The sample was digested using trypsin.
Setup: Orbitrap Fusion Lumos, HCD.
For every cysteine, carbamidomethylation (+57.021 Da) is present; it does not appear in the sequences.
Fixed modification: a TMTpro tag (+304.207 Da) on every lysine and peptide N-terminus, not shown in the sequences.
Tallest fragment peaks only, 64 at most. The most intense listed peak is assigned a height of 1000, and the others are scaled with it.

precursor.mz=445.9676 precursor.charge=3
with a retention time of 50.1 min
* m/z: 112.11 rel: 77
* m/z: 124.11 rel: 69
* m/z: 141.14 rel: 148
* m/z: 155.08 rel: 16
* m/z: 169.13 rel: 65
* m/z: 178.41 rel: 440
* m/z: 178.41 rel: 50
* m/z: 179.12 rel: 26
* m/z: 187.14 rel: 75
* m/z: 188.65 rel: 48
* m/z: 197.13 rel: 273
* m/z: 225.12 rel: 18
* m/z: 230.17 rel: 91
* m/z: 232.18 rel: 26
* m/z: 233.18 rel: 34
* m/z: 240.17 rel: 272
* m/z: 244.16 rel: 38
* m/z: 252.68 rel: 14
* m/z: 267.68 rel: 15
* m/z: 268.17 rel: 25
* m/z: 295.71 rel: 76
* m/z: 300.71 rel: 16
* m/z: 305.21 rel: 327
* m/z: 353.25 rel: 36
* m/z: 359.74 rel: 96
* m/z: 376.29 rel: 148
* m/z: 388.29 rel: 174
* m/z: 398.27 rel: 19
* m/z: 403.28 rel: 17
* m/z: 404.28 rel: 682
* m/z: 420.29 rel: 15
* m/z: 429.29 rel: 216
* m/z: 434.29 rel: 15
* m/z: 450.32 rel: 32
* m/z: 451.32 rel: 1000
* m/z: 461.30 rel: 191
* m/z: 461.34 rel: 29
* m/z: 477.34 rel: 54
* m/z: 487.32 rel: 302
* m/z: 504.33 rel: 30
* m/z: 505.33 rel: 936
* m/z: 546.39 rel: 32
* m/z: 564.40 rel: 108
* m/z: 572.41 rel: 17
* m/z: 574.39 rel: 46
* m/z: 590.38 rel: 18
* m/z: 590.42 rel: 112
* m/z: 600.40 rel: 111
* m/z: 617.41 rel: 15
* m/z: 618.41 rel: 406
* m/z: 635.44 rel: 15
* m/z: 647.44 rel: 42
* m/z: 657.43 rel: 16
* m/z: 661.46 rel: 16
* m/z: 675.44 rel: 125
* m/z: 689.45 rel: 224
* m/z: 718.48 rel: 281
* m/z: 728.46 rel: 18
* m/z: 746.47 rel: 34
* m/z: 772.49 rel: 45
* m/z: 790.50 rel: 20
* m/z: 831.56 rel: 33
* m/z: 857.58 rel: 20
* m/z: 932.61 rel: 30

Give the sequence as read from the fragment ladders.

With m/z 445.9676 and charge 3+, the precursor has a neutral mass of 1334.881 Da.

y series, read from the C-terminus, starting from water plus a proton (19.018):
y1 451.32: +432.30 = K(+304.21)
y2 564.40: +113.08 = L/I
y4 718.48: +154.08 = tentatively G + P, order unknown
y5 831.56: +113.08 = L/I
y6 932.61: +101.05 = T
MH+ minus the last y ion: 403.28 = V with the terminal +304.21

Starting from a proton (1.007), the b series reads from the N-terminus:
b1 404.28: +403.27 = V with the terminal +304.21
b2 505.33: +101.05 = T
b3 618.41: +113.08 = L/I
b5 772.49: +154.08 = tentatively G + P, order unknown
From the end of the b ladder to the whole peptide (MH+, less water): 545.39 = tentatively K(+304.21) + L/I, order unknown

What the steps support is VTL[gap 154.08]LK; they leave the rest open. L = Leu or Ile.

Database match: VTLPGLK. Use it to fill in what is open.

154.08: PG, 154.074 by calculation
The peptide's calculated mass is 1334.878 Da.

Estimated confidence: high, 90%
Peak annotations: 155.08 (int(PG)); 268.17 (int(LPG)); 305.21 (tag ion); 359.74 (y4²⁺); 376.29 (a1); 404.28 (b1); 434.29 (y1-NH3); 451.32 (y1); 477.34 (a2); 487.32 (b2-H2O); 505.33 (b2); 546.39 (y2-H2O); 564.40 (y2); 590.42 (a3); 600.40 (b3-H2O); 618.41 (b3); 718.48 (y4); 772.49 (b5); 831.56 (y5); 932.61 (y6)